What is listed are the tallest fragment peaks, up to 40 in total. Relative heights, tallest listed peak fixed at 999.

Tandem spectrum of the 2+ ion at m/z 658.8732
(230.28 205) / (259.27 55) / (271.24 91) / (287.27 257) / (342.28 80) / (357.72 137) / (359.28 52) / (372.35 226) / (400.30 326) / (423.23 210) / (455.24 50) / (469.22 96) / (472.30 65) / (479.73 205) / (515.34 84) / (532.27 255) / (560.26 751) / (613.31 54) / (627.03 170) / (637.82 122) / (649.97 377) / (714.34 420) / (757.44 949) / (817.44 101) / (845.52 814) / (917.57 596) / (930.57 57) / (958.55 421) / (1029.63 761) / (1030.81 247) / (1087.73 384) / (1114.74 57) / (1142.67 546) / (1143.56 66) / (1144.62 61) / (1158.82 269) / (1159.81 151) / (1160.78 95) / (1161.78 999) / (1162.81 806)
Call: (tmt)-GLC(cam)PGMLAIR
Chance of being right: 99%
Mods: a TMT 6/10/11-plex tag on the N-terminus and carbamidomethylation on C3
Formula: C54[13C]4H102N15[15N]O14S2
Theoretical neutral mass: 1315.7307 Da
Precursor mass error: +0.8 ppm
Explained intensity: 65%
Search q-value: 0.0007
From protein: Narbonolide/10-deoxymethynolide synthase PikA1 (PAPYR_8948, A0ABQ8U9J5)
Taxon: Paratrimastix pyriformis
Measured neutral mass: 1315.732 Da
Stretches of unproven order: P4-G5
Peak assignments:
y7	757.44
b6	845.52
b8	1029.63
b3	560.26
y8	917.57
b9	1142.67
b7	958.55
b5	714.34
p-H2O²⁺	649.97
b2	400.30
b1	287.27
a3	532.27
b8 M+1	1030.81
a2	372.35
a6	817.44
y2-NH3	271.24
y3-NH3	342.28
b9 M+1	1143.56
y4	472.30
a9	1114.74
a7	930.57
a1	259.27
y3	359.28
y4-NH3	455.24

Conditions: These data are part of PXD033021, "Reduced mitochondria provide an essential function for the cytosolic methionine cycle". Source species: Paratrimastix pyriformis. Conditions of this sample: material: cells; tmt channels: differential centrifugation subcellular fractions (LOPIT). The proteins were cleaved with trypsin. The measurements used Orbitrap Fusion as the mass spectrometer and CID for fragmentation. Fragment m/z values are accurate only to about 0.5.